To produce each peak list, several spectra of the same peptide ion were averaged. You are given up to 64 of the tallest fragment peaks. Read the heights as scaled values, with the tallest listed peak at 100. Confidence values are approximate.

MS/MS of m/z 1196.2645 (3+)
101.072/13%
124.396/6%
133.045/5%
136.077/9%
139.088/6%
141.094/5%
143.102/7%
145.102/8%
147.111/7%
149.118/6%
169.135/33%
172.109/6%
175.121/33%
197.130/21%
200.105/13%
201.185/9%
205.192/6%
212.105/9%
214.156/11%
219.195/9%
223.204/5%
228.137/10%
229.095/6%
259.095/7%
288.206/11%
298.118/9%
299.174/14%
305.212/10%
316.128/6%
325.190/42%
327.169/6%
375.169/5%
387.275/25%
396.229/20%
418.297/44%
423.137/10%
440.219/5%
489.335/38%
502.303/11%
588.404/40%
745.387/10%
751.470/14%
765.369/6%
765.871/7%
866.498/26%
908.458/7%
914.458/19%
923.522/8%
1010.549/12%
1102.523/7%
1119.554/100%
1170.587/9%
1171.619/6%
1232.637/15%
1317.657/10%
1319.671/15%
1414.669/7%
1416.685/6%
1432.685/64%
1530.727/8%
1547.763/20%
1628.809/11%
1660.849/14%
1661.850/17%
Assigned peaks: 175.121 y1; 288.206 y2; 387.275 y3; 502.303 y4; 745.387 y6; 908.458 y7; 1119.554 y9; 1232.637 y10; 1319.671 y11; 1547.763 y13; 1660.849 y14; 418.297 b1; 489.335 b2; 588.404 b3; 751.470 b4; 866.498 b5; 923.522 b6; 1010.549 b7; 1170.587 b8; 1317.657 b9; 1432.685 b10; 1628.809 b12; 1102.523 y9-17; 1416.685 y12-17; 1530.727 y13-17; 765.871 y13-17(2+); 1414.669 b10-18; 169.135 int(PV-28); 172.109 int(QA-28); 197.130 int(PV); 200.105 int(QA); 212.105 int(PN); 228.137 int(VQ); 229.095 int(NN); 298.118 int(NNS-18); 299.174 int(VQA); 316.128 int(NNS); 325.190 int(PVQ); 375.169 int(PNY); 396.229 int(PVQA); 423.137 int(C[Carbamidomethyl]FD); 440.219 int(DPVQ); 101.072 imm Q; 133.045 imm C(cam); 136.077 imm Y; 305.212 cleaved tag; 1661.850 y14 isotope
Candidate: [iTRAQ8plex]-LAVYDGSC[Carbamidomethyl]FDPVQAVINNSLPNYNEDVLR (confidence 99%)
Elemental formula: C151[13C]7H244N41[15N]O51S | Monoisotopic mass: 3585.7717 Da | Explained intensity: 87% | Bond coverage: 22 of 28 | Source protein: Asparagine--tRNA ligase (asnS, P0A8M0) | Organism: Escherichia coli | Order not shown by the fragments: P11-V12, Q13-V15, P21-N22, N24-E25

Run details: The specimen is from Escherichia coli. Precursors were fragmented using HCD.